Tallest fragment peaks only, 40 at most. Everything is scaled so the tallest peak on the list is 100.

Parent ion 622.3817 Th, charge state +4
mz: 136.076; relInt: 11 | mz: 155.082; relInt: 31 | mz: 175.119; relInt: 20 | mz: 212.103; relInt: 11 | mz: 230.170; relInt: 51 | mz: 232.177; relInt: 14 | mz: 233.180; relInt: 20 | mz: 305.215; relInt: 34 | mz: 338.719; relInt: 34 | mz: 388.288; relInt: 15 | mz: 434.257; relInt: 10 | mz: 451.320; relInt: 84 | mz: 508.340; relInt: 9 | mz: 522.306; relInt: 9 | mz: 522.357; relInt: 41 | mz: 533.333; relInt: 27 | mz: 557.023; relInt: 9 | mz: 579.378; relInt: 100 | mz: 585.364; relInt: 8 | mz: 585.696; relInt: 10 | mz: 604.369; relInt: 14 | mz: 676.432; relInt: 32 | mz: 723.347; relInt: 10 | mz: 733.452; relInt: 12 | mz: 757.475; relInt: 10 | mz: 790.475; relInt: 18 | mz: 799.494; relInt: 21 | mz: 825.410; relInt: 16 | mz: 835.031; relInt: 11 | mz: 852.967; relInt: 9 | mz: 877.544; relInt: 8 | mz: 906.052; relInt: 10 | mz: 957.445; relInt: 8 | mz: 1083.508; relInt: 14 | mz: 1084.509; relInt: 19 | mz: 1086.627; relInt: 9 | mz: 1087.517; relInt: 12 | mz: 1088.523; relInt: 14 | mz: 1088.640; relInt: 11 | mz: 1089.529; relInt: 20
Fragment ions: internal GP 155.082; internal GGP 212.103; intact tag 305.215; y4^2 338.719; y1 451.320; y2 522.357; b8^3 533.333; y3 579.378; b10^3 585.364; b10^3 M+1 585.696; b11^3 604.369; y4 676.432; y5 733.452; y6 790.475; b8^2 799.494; b10^2 877.544; b11^2 906.052
Sequences that fit:
1. (+304.21)-K(+304.21)K(+304.21)EAGGGGVGGPGAK(+304.21) (very high)
Modified residues: a TMTpro tag on the N-terminus, a TMTpro tag on K1, a TMTpro tag on K2 and a TMTpro tag on K15
Mass error: -5.9 ppm
Backbone bonds with an ion: 7 of 14
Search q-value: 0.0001
Source protein: SERPINE1 mRNA-binding protein 1 (SERBP1, Q8NC51)
Protein's organism: Homo sapiens
Order not shown by the fragments: K1-G8

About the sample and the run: Sample source (organism): Homo sapiens. The peptides result from digestion with trypsin. Peptides were fragmented with HCD and the spectra were recorded on Orbitrap Exploris 480.